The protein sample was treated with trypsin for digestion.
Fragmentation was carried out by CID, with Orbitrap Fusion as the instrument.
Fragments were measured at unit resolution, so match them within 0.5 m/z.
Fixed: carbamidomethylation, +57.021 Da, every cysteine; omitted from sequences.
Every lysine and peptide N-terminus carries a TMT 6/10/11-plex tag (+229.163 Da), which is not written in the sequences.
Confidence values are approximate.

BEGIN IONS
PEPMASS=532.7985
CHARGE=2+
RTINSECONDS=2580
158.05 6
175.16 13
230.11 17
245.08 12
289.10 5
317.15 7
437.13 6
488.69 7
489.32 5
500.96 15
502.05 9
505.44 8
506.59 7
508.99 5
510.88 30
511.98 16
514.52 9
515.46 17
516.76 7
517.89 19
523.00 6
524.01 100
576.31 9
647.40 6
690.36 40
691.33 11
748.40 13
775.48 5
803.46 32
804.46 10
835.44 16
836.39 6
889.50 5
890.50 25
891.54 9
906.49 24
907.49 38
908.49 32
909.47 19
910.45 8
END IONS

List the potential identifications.
STSANISR
Assignment confidence: 99%

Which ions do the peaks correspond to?
y1-NH3 158.05 | y1 175.16 | y2-NH3 or y4^2 245.08 | a1 289.10 | b1 317.15 | y4 489.32 | b3 505.44 | precursor-H2O^2 524.01 | b4 576.31 | y6 647.40 | b5 690.36 | b5 isotope 691.33 | y7 748.40 | a6 775.48 | b6 803.46 | b6 isotope 804.46 | b7 890.50 | b7 isotope 891.54

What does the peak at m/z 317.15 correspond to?
That peak, m/z 317.15, is b1: the first residue (S), charge 1+.

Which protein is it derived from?
Potassium voltage-gated channel subfamily KQT member 5 (KCNQ5, Q9NR82), residues 679 to 686.